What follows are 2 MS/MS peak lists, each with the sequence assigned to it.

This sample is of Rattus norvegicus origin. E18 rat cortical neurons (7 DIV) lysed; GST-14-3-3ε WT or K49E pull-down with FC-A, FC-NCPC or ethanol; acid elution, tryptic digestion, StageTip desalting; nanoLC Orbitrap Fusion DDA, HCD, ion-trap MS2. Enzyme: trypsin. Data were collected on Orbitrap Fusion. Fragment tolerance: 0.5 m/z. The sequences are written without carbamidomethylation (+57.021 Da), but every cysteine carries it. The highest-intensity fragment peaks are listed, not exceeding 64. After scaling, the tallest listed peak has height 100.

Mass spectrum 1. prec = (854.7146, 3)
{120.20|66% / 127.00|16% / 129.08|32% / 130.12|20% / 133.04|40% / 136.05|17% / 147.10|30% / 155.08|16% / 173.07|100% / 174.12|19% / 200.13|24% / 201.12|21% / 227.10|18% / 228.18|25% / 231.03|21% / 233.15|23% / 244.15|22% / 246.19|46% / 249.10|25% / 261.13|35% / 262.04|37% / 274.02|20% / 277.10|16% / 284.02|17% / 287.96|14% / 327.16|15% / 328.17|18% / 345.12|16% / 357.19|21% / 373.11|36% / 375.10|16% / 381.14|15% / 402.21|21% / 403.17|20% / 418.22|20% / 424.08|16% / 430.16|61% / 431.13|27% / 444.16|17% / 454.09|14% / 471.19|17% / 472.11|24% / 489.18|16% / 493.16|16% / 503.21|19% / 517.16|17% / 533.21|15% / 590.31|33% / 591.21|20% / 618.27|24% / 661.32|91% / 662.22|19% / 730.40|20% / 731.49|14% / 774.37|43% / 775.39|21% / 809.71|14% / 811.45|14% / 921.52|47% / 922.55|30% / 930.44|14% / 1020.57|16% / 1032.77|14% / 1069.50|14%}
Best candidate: QVTCLQDFFGDDDVFIACGPEK with an M+1 precursor (confidence 98%)
What each peak is: y1+ (147.10) | y3+ (373.11) | y4+ (430.16) | y5+ (590.31) | y6+ (661.32) | y7+ (774.37) | y8+ (921.52) | y9+ (1020.57) | b2+ (228.18) | b4+ (489.18) | b6+ (730.40) | y1-H2O+ (129.08) | b4-H2O+ (471.19) | a2+ (200.13) | imm. F (120.20) | y6+ 13C (662.22) | y7+ 13C (775.39) | y8+ 13C (922.55)

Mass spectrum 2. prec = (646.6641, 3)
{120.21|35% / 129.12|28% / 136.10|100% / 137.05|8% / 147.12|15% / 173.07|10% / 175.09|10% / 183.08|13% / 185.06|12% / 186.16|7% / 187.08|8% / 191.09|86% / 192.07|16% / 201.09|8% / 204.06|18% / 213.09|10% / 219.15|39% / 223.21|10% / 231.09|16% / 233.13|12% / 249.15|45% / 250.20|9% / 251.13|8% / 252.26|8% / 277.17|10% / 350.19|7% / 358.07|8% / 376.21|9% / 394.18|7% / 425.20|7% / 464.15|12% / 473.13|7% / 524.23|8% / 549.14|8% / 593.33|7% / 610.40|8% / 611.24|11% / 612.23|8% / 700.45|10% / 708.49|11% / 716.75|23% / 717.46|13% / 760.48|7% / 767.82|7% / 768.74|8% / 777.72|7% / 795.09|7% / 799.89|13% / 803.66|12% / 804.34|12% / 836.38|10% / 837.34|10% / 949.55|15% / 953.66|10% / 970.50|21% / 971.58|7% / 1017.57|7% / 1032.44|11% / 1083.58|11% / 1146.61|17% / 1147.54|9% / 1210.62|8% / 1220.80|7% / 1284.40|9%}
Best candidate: AFLSSPDHLNRPINGN[Deamidated]GK (confidence 95%)
What each peak is: y1+ (147.12) | y2+ (204.06) | y4+ (376.21) | y7+ (700.45) | y9+ (970.50) | y10+ (1083.58) | y14++ (760.48) | y15++ (804.34) | b2+ (219.15) | y1-H2O+ (129.12) | y2-NH3+ (187.08) | y5-NH3+ (473.13) | y15-H2O++ (795.09) | b2-H2O+ (201.09) | a2+ (191.09) | imm. F (120.21) | y9+ 13C (971.58)